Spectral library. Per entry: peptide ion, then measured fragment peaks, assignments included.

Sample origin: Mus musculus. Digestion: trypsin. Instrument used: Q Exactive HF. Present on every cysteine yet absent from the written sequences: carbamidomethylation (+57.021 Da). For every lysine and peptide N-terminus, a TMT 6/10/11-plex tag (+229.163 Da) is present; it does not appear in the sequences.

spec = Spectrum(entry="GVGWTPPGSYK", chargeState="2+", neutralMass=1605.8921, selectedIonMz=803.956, mz=[110.072,136.076,141.102,143.082,155.082,159.092,167.082,169.097,171.113,173.150,176.160,185.092,186.153,188.160,214.119,229.166,230.170,238.119,240.134,242.114,244.108,248.181,252.134,256.129,259.197,283.177,285.156,287.192,311.171,313.243,315.260,339.167,343.255,354.214,358.265,375.203,376.276,377.182,382.209,386.260,390.727,392.704,403.200,415.288,428.222,439.254,443.282,447.313,453.245,457.298,463.741,474.235,484.219,502.229,520.240,539.340,544.366,545.272,573.356,585.371,600.364,601.367,615.404,616.310,622.321,623.320,625.327,626.374,629.362,648.334,683.394,686.376,686.435,687.336,702.353,702.415,705.358,712.400,719.372,720.372,722.384,723.381,730.410,757.477,762.437,780.447,790.430,855.431,859.489,876.499,877.500,926.475,934.525,978.547,996.606,1068.570,1221.651,1448.777,1449.778,1452.774], intensity=[4,3,6,2,3,3,3,14,5,4,6,4,4,9,4,3,93,5,16,3,2,4,3,6,8,3,3,37,11,2,3,4,4,3,30,3,44,2,8,26,6,3,3,3,4,8,45,4,3,2,4,7,3,5,8,15,29,3,2,4,2,59,8,4,3,4,3,10,51,5,16,13,4,5,3,23,3,9,10,15,8,9,37,2,2,55,3,3,9,3,100,3,3,11,2,3,2,2,5,2], ann=["","immonium Y","","","PG internal","immonium W","","","","","","","","","","","intact tag","","","PGS internal","GW internal","","PPG internal","","a1+","","","b1+","","","","PPGS internal","","","a2+","","y1+","","","b2+","y5++","","","a3+","","y6++","b3+","","","","","","","PPGSY internal","","y2+","","","","","","a4+","","","","","","y3+","b4+","","y4+","","","","","a5+","","b5-H2O+","","","","","b5+","","y5-H2O+","y5+","","","y6-H2O+","","y6+","","","y7+","","b9+","y9+","","",""])
Confidence: confident